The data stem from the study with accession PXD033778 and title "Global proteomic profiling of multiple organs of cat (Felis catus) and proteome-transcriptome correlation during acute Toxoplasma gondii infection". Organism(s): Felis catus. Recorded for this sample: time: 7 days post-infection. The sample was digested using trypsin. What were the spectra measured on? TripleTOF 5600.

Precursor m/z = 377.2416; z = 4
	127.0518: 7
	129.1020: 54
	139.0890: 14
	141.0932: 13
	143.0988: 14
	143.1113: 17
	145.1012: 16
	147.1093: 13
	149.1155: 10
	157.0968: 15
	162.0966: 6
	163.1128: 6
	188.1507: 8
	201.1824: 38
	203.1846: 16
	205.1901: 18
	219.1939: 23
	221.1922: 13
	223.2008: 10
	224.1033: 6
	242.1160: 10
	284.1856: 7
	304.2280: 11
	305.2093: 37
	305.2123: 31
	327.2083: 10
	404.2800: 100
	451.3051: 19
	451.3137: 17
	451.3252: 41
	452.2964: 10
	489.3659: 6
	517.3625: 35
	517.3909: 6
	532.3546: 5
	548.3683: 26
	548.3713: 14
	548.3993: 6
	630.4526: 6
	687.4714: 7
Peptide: [iTRAQ8plex]-VLLGVGDPK[iTRAQ8plex], confident, 99%
Formula: C55[13C]14H120N16[15N]2O18; Calculated monoisotopic mass: 1504.9438 Da; Mass error: -4.3 ppm; Share of listed intensity explained: 30%; Cleavages seen: 6 of 8; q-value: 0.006; Protein match: Nucleolar protein 56 (NOP56, A0ABI7Z0S6); Position in protein: 91-99; Neutral mass: 1504.937 Da
Marked peaks: 404.2800 is b1; 517.3625 is b2; 305.2123 is whole tag; 451.3137 is y1; 548.3713 is y2; 687.4714 is b4; 489.3659 is a2; 630.4526 is b3